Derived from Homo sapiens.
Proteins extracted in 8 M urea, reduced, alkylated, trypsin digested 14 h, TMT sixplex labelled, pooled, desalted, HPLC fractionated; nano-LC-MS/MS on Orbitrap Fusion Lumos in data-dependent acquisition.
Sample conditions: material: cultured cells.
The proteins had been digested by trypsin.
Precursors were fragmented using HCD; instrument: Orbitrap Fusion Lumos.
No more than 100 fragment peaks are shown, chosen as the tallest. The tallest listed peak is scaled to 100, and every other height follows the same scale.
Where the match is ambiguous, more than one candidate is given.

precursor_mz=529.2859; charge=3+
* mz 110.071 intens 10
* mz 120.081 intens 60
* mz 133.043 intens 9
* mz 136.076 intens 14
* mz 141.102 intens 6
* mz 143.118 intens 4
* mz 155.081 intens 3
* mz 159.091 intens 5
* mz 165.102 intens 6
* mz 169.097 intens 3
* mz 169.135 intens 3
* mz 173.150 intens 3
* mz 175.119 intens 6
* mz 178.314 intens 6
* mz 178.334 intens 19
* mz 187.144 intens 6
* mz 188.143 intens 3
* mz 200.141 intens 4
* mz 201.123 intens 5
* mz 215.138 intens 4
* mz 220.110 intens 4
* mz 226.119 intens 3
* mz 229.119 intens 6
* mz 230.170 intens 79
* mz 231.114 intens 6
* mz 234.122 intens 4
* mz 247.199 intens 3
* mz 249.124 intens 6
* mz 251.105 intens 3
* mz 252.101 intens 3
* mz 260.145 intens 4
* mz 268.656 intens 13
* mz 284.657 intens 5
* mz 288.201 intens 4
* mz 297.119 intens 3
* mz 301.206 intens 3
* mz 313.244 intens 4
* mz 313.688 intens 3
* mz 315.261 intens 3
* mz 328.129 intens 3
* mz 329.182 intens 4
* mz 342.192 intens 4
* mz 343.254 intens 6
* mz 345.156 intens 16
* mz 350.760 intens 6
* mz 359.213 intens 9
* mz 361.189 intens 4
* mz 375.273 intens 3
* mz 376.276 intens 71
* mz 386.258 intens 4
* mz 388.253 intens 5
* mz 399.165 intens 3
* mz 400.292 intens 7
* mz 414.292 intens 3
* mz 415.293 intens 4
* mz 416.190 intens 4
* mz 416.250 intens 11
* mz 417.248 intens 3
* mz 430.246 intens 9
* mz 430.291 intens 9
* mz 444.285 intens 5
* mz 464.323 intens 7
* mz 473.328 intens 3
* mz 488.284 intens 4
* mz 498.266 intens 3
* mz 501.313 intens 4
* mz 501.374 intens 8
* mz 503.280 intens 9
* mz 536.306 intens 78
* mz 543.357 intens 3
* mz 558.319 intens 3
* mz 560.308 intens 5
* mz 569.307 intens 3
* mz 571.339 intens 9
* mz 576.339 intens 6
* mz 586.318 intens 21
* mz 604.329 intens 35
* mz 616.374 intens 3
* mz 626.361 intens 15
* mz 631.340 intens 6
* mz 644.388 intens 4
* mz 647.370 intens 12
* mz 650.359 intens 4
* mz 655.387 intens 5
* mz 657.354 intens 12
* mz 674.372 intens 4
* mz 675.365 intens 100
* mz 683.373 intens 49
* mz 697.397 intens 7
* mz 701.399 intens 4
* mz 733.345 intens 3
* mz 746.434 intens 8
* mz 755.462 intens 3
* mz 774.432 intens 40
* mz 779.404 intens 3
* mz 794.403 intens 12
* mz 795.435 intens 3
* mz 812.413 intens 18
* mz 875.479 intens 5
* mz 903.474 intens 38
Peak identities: 376.276 (y1), 536.306 (y2), 268.656 (y2 2+), 683.373 (y3), 342.192 (y3 2+), 812.413 (y4), 416.250 (b1), 503.280 (b2), 604.329 (b3), 675.365 (b4), 774.432 (b5), 903.474 (b6), 260.145 (y2-NH3 2+), 794.403 (y4-H2O), 586.318 (b3-H2O), 657.354 (b4-H2O), 388.253 (a1), 576.339 (a3), 647.370 (a4), 746.434 (a5), 875.479 (a6), 201.123 (internal VE-CO), 229.119 (internal VE), 120.081 (imm. F), 133.043 (imm. C(cam)), 159.091 (imm. W), 230.170 (cleaved tag)
Top hit: (+229.16)-WSTAVEFC(+57.02)K(+229.16), 99%
Chemical formula: C67[13C]8H114N14[15N]2O19S; Precursor mass error: -1.1 ppm; Intensity explained: 66%; From protein: Complement decay-accelerating factor (CD55, P08174); Species: Homo sapiens; Measured neutral mass: 1584.836 Da